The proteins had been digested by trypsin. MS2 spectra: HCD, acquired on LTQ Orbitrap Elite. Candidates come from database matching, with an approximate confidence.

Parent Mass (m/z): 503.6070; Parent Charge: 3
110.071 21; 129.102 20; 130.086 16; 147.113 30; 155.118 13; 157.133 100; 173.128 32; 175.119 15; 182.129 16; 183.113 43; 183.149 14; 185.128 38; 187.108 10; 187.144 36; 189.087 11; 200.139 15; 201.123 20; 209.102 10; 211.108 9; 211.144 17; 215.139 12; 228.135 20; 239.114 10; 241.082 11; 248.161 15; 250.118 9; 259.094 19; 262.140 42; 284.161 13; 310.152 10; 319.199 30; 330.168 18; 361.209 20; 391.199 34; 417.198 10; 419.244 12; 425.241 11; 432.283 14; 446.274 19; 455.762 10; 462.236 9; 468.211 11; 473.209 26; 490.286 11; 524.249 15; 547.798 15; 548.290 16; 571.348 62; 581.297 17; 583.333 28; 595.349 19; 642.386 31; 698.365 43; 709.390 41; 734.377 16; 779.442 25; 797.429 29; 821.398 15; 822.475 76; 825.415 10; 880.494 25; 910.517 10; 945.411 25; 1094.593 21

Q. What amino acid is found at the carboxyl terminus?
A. Arginine [R].

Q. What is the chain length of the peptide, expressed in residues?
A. 13 residues long.

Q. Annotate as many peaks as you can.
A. 698.365 [y6] | 797.429 [y7] | 583.333 [y5] | 110.071 [immonium H] | 228.135 [b2] | 446.274 [y4] | 581.297 [b5-H2O] | 200.139 [a2] | 175.119 [y1] | 468.211 [b4-H2O] | 455.762 [y8^2] | 910.517 [y8] | 211.108 [b2-NH3]

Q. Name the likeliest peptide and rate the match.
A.
1) QVEELLVN[+0.9840]HTGLR, 0.99

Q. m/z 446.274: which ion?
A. Assignment for m/z 446.274: y4, i.e. the last 4 residues (TGLR), charge 1+.